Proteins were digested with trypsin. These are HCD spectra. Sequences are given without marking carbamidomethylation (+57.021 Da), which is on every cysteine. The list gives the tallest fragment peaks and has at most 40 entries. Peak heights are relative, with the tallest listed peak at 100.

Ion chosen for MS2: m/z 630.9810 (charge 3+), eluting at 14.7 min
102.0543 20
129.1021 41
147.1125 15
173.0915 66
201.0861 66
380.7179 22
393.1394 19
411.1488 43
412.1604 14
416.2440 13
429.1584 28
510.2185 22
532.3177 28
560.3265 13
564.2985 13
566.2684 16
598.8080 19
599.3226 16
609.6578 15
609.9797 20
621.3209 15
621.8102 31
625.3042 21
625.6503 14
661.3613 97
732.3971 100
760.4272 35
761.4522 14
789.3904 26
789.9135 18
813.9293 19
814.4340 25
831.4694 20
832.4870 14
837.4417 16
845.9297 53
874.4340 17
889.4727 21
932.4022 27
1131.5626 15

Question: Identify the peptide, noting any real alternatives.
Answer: {"AELERM[+15.9949]QQEVETQRK": "99%"}

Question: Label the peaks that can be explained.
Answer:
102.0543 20 imm. E
129.1021 41 y1-H2O
147.1125 15 y1
173.0915 66 a2
201.0861 66 b2
380.7179 22 y6++
393.1394 19 ?
411.1488 43 ?
412.1604 14 ?
416.2440 13 ?
429.1584 28 ?
510.2185 22 ?
532.3177 28 y4
560.3265 13 ?
564.2985 13 y9-H2O++
566.2684 16 ?
598.8080 19 ?
599.3226 16 b5
609.6578 15 ?
609.9797 20 ?
621.3209 15 ?
621.8102 31 ?
625.3042 21 precursor-NH3+++
625.6503 14 ?
661.3613 97 y5
732.3971 100 ?
760.4272 35 y6
761.4522 14 ?
789.3904 26 y12++
789.9135 18 ?
813.9293 19 y13-CH4SO++
814.4340 25 y13-CH4SO++ 13C
831.4694 20 ?
832.4870 14 ?
837.4417 16 ?
845.9297 53 y13++
874.4340 17 ?
889.4727 21 y7
932.4022 27 ?
1131.5626 15 ?

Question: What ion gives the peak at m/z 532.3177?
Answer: The peak at m/z 532.3177 is y4: the last 4 residues (TQRK), charge 1+.

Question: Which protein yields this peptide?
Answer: Kinesin-like protein KIF16B (KIF16B, Q96L93), residues 628 to 642.

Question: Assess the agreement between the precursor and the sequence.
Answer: The calculated m/z comes out at 630.9828, for an error of -2.8 ppm.

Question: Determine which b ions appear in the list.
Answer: b2 and b5.